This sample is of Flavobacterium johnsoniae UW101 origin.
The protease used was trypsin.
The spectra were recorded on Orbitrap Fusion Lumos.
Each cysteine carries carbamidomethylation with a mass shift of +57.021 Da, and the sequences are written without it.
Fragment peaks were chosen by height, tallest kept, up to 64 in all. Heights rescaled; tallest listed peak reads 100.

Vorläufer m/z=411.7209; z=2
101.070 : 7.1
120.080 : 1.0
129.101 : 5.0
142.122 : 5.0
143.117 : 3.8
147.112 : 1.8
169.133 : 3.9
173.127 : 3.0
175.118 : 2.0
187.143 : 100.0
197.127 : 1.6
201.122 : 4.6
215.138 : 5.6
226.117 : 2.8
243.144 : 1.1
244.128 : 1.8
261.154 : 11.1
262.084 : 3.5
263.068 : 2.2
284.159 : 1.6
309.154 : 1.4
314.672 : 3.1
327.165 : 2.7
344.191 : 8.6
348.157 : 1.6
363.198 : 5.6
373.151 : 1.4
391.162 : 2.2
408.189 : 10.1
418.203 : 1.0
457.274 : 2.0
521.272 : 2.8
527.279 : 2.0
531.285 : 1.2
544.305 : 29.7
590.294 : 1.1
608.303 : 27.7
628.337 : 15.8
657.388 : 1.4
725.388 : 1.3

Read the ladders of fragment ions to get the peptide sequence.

The uncharged mass of the precursor at m/z 411.7209 (2+) is 821.427 Da.

The y series goes from the C-terminus, and its starting value is water plus a proton (19.018):
y1 147.112: +128.094 = K
y2 261.154: +114.042 = N
y3 408.189: +147.035 = M(+15.99)
y4 521.272: +113.083 = L/I
y5 608.303: +87.031 = S
Difference between MH+ and the last y ion: 214.13 = a gap that could be L/I + T

So far the sequence reads (214.13 Da)SLM[Oxidation]NK, with masses in place of the unread parts. Read L as L or I.

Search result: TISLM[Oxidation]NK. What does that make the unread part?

214.13 = TI (calculated 214.132)
The whole peptide comes to 821.432 Da, against 821.427 measured.

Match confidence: secure
Annotation:
mz,ion
129.101,y1-H2O
147.112,y1
173.127,int(IS-CO)
187.143,a2
197.127,b2-H2O
201.122,int(IS)
215.138,b2
243.144,y2-H2O
244.128,y2-NH3
261.154,y2
262.084,int(M[Oxidation]N)
284.159,b3-H2O
344.191,y3-CH4SO
348.157,int(SLM[Oxidation])
391.162,y3-NH3
408.189,y3
457.274,y4-CH4SO
521.272,y4
544.305,y5-CH4SO
590.294,y5-H2O
608.303,y5
657.388,y6-CH4SO